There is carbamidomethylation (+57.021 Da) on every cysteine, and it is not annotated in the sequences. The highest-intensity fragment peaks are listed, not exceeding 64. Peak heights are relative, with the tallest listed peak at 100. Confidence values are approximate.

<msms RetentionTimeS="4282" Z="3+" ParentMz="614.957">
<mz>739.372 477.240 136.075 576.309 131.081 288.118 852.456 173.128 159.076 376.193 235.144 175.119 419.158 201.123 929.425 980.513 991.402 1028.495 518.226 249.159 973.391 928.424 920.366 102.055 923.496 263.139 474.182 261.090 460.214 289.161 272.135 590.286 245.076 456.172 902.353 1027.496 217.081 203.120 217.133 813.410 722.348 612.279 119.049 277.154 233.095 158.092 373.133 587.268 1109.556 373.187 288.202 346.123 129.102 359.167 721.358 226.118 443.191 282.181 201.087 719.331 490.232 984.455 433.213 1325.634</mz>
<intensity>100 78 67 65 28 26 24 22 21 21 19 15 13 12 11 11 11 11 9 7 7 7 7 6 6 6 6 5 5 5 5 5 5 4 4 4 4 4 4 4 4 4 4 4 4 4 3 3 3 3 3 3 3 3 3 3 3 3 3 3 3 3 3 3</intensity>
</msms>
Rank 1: SAEMVTDEGAIYVTSNR
ID confidence: 99%
PTMs: none | Molecular formula: C76H123N21O30S | Share of listed intensity explained: 87% | Bonds covered: 14 of 16 | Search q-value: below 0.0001 | Order taken from the database: S1-A2, T6-D7
What each peak is:
175.119,y1
289.161,y2
376.193,y3
477.240,y4
576.309,y5
739.372,y6
852.456,y7
923.496,y8
980.513,y9
1109.556,y10
1325.634,y12
159.076,b2
288.118,b3
419.158,b4
518.226,b5
920.366,b9
991.402,b10
158.092,y1-NH3
272.135,y2-NH3
359.167,y3-NH3
460.214,y4-NH3
721.358,y6-H2O
722.348,y6-NH3
902.353,b9-H2O
973.391,b10-H2O
131.081,a2
490.232,a5
173.128,int VT-CO
201.087,int AE
201.123,int VT
217.081,int TD
233.095,int EM-CO
235.144,int YV-CO
245.076,int DE
249.159,int IY-CO
261.090,int EM
263.139,int YV
277.154,int IY
346.123,int TDE
373.133,int DEGA
102.055,imm(E)
136.075,imm(Y)

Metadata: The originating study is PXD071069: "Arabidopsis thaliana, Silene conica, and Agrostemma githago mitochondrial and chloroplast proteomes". Experimental condition: organism: Arabidopsis thaliana; strain: Col-0; material: purified chloroplasts from rosette leaves; time: about 9 weeks after sowing; medium: potting mix, short day (10 h light); extract: PreOmics iST lysis, S-trap tryptic digest. Digestion protease: trypsin. Instrument used: Q Exactive HF. Fragmentation used: HCD.